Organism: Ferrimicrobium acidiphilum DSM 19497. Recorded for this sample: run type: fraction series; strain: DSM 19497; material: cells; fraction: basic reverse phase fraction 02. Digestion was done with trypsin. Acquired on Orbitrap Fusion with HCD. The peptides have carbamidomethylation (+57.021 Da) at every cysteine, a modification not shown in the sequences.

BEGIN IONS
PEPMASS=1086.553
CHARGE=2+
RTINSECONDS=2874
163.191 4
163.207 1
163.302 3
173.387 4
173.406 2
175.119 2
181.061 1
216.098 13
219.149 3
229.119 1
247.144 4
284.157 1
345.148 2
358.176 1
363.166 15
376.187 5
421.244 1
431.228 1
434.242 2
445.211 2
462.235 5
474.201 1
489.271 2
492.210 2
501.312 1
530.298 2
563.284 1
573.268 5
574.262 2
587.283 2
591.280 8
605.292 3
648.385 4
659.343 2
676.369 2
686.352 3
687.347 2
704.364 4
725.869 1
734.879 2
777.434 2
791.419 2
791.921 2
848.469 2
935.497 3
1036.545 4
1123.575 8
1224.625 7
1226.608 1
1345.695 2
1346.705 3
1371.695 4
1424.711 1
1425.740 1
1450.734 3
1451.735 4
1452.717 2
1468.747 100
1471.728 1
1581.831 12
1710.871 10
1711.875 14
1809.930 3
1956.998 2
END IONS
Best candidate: SQFVELPFTSTSAEFNVLR [0.99]
Mods: none
Chemical formula: C99H150N24O31
Share of listed intensity explained: 85%
Bond coverage: 15 of 18
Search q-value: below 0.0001
Protein's organism: Ferrimicrobium acidiphilum
Order taken from the database: S1-Q2, N16-L18
What each peak is: 175.119 y1, 216.098 b2, 219.149 int(FV-28), 229.119 int(VE), 247.144 int(FV), 358.176 int(FVE-18), 363.166 b3, 376.187 int(FVE), 434.242 a4, 445.211 b4-17, 462.235 b4, 489.271 int(FVEL), 501.312 y4, 563.284 a5, 573.268 b5-18, 591.280 b5, 648.385 y5, 676.369 a6, 686.352 y12^2, 704.364 b6, 725.869 y13-18^2, 734.879 y13^2, 777.434 y6, 791.419 y14^2, 791.921 y14^2 iso1, 848.469 y7, 935.497 y8, 1036.545 y9, 1123.575 y10, 1224.625 y11, 1371.695 y12, 1450.734 y13-18, 1451.735 y13-17, 1468.747 y13, 1581.831 y14, 1710.871 y15, 1711.875 y15 iso1, 1809.930 y16, 1956.998 y17